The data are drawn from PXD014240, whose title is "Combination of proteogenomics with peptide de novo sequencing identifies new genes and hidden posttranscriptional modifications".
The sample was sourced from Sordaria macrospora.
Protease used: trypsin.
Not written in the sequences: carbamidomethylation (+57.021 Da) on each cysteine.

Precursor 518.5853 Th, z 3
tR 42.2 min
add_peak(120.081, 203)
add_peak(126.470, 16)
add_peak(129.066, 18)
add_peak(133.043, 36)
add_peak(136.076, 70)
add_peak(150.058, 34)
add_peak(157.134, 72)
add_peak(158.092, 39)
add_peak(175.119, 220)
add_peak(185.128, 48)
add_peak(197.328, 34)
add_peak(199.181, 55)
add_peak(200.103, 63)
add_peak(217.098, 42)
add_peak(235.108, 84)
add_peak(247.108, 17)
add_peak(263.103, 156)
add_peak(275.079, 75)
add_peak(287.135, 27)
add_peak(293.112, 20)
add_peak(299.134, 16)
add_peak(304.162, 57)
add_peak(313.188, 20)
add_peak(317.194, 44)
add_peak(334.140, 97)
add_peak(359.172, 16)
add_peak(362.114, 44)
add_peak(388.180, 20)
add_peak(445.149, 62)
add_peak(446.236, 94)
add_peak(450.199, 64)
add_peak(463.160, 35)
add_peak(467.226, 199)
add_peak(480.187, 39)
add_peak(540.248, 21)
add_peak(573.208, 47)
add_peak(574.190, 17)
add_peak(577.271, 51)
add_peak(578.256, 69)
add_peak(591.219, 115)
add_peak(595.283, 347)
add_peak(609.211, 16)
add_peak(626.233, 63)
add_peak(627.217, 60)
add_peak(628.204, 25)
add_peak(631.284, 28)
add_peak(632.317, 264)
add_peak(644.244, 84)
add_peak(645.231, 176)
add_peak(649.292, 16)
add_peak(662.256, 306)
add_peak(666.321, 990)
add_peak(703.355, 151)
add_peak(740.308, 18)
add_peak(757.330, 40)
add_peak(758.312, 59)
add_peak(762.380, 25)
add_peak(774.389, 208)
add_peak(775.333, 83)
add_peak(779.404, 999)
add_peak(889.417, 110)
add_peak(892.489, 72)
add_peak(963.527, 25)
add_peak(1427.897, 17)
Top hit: CNSTQAIIAQYER
Match probability: 0.99
Mods: only the fixed ones; Formula: C64H104N20O23S; Mass error: +2.4 ppm; Bonds covered: 11 of 12; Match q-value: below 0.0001; Protein: Multiprotein-bridging factor 1 (SMACR_06575, A0A8S8ZZY7); Protein positions: 111-123; Stretches of unproven order: C1-N2
Ion assignments: 175.119 y1, 304.162 y2, 467.226 y3, 595.283 y4, 666.321 y5, 779.404 y6, 892.489 y7, 963.527 y8, 275.079 b2, 362.114 b3, 463.160 b4, 591.219 b5, 662.256 b6, 775.333 b7, 158.092 y1-NH3, 287.135 y2-NH3, 450.199 y3-NH3, 577.271 y4-H2O, 578.256 y4-NH3, 649.292 y5-NH3, 762.380 y6-NH3, 445.149 b4-H2O, 573.208 b5-H2O, 574.190 b5-NH3, 644.244 b6-H2O, 645.231 b6-NH3, 757.330 b7-H2O, 758.312 b7-NH3, 133.043 a1, 157.134 int. AI-CO, 185.128 int. AI, 200.103 int. QA, 293.112 int. YE, 313.188 int. QAI, 388.180 int. STQA, 136.076 imm. Y